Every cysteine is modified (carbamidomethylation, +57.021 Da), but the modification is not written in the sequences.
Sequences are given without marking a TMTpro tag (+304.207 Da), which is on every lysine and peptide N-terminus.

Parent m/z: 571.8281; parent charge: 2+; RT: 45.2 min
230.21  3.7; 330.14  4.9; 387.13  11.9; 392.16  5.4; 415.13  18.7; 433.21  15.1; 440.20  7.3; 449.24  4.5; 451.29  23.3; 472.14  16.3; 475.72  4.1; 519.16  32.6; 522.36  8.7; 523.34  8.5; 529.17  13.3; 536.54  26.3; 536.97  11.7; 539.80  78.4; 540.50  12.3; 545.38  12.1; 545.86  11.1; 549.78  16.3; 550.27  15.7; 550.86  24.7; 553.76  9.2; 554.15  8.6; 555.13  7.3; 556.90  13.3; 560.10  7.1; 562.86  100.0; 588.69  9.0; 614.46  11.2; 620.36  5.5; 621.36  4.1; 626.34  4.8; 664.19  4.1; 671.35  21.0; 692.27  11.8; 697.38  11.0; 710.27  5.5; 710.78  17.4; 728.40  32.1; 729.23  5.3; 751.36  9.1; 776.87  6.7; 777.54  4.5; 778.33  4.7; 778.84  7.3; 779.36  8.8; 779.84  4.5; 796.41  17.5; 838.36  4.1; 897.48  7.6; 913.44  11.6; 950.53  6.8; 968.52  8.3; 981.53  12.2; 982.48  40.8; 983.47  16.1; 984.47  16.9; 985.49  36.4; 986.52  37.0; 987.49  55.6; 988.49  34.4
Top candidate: SYAAVTAR
ID confidence: 99%
Modifications: only the fixed ones | Molecular formula: C44[13C]7H84N12[15N]2O15 | Theoretical neutral mass: 1141.6416 Da | Precursor mass error: +0.0 ppm | From protein: Zinc carboxypeptidase (KY5_1872c, A0A291Q522) | Location: 947-954 | Neutral mass: 1141.642 Da | Residues the ladder does not order: Y2-A3
Peak labels: [(751.36, "y7+"), (392.16, "b1+"), (626.34, "b3+"), (697.38, "b4+"), (796.41, "b5+"), (897.48, "b6+"), (968.52, "b7+"), (330.14, "y3-NH3+"), (778.33, "b5-H2O+"), (950.53, "b7-H2O+"), (562.86, "precursor-H2O++")]

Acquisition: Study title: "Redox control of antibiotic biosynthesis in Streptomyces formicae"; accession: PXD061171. Biological source: Streptomyces formicae. The sample: material: whole-cell biomass; medium: SFM agar; time: 5 days growth. Proteins were proteolysed with trypsin. The peptide ions were fragmented by CID; the mass spectrometer was Orbitrap Eclipse. Fragment tolerance: 0.5 m/z.